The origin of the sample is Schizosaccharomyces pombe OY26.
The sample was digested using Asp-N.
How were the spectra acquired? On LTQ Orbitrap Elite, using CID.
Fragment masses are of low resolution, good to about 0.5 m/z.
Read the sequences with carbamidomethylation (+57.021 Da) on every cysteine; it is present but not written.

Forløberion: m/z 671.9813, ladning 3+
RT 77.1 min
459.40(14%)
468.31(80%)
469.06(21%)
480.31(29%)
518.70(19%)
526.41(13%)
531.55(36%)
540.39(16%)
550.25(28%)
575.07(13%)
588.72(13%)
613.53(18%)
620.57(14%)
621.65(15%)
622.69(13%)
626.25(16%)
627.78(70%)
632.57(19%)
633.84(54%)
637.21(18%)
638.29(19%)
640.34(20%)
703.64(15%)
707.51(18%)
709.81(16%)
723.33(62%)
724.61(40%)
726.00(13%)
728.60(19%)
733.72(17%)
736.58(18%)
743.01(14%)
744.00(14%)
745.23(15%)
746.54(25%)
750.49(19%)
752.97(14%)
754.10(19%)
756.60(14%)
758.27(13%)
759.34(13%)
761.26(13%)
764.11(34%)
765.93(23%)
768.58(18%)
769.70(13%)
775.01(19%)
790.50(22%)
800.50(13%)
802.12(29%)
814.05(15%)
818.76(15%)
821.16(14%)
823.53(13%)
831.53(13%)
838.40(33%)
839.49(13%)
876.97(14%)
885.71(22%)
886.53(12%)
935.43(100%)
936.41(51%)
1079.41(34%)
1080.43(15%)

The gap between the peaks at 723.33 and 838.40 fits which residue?
Between the peaks lies a gap of 115.07, matching aspartate (D), for which the residue mass is 115.03.

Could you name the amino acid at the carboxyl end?
The residue is glycine (G).

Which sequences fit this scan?
DKENKESFTPDGWFRTG - 0.99

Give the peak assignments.
y8²⁺ (468.31); y4 (480.31); y9²⁺ (518.70); b9²⁺ (540.39); b10²⁺ (588.72); y16³⁺ (633.84); y6 (723.33); y13²⁺ (764.11); y7 (838.40); y7+i (839.49); y8 (935.43); y8+i (936.41); b9 (1079.41); b9+i (1080.43)